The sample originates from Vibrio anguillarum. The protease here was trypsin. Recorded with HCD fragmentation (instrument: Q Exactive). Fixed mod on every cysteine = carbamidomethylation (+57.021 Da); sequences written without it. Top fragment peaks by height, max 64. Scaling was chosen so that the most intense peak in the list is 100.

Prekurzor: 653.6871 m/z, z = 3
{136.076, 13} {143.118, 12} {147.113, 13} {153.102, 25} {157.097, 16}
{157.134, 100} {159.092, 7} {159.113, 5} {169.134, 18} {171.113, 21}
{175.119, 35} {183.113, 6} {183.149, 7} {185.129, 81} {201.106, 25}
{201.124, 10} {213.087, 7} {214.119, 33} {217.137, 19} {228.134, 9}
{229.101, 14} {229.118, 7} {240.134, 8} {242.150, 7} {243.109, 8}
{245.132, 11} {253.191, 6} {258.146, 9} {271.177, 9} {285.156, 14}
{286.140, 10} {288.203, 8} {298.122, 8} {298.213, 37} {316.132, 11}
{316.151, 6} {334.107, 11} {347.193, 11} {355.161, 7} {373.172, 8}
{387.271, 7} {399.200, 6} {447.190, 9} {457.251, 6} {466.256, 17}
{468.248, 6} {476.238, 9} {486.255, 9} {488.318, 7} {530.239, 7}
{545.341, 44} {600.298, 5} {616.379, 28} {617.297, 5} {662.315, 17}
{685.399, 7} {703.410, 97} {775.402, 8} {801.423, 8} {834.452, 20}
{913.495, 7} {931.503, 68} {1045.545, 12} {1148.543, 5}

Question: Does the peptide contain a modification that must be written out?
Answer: No modifications to list.

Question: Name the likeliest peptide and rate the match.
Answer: AILMSDLGLNPMSAGTVIR, probability 99%

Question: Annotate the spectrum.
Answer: int(LG-CO) at 143.118; a(2) at 157.134; int(LG) at 171.113; y(1) at 175.119; int(TV-H2O) at 183.113; b(2) at 185.129; int(PM-CO) at 201.106; int(TV) at 201.124; int(LM-CO) at 217.137; int(LN) at 228.134; int(PM) at 229.101; int(DL) at 229.118; int(GTV-H2O) at 240.134; int(LM) at 245.132; int(GTV) at 258.146; y(2)-NH3 at 271.177; int(GLN) at 285.156; int(DLG) at 286.140; y(2) at 288.203; int(PMS-H2O) at 298.122; b(3) at 298.213; int(PMS) at 316.132; int(SDL) at 316.151; int(MSD) at 334.107; int(SDLG) at 373.172; y(3) at 387.271; int(LMSD) at 447.190; y(9)-H2O²⁺ at 457.251; y(9)²⁺ at 466.256; y(4) at 488.318; y(5) at 545.341; y(6) at 616.379; y(7)-H2O at 685.399; y(7) at 703.410; b(8) at 801.423; y(8) at 834.452; y(9)-H2O at 913.495; y(9) at 931.503; y(10) at 1045.545